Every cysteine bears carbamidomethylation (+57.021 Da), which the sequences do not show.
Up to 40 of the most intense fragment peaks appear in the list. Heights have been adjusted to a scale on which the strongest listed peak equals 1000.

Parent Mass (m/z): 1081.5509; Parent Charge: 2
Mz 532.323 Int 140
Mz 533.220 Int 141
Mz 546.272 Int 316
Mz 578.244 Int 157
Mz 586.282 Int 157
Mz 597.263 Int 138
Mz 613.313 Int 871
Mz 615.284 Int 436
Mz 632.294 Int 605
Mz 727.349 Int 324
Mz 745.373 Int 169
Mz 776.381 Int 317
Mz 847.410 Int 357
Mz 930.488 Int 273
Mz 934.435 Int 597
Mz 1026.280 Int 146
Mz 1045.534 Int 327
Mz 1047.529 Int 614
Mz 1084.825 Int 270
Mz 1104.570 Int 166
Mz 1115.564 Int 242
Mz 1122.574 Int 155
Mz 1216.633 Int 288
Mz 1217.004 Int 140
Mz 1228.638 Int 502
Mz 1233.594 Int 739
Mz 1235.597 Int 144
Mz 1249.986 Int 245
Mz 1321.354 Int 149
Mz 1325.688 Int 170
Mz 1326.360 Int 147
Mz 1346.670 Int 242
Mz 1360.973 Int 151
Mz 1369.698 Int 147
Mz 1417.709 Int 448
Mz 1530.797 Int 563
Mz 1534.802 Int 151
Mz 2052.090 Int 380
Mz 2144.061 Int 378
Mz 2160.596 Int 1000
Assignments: 613.313 y5, 1233.594 y11, 1047.529 y9, 632.294 b6, 934.435 y8, 1530.797 y14, 1228.638 b12, 1417.709 y13, 847.410 y7, 727.349 b7-18, 776.381 y6, 1115.564 b11, 1346.670 y12, 745.373 b7, 1369.698 b14-17, 533.220 b5
Best match: STQDTVIALDALSAYWIASH, fairly confident
Mods: none; Calculated mass: 2161.0691 Da; Matched intensity: 53%; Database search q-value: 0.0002; Precursor neutral mass: 2161.087 Da; Termini: one end was not made by the enzyme; Stretches of unproven order: S1-T5, D10-A11, W16-H20

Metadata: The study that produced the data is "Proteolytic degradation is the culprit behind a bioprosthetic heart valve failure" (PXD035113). In terms of species, the sample is from Homo sapiens. Proteins were proteolysed with trypsin. What were the spectra measured on? maXis.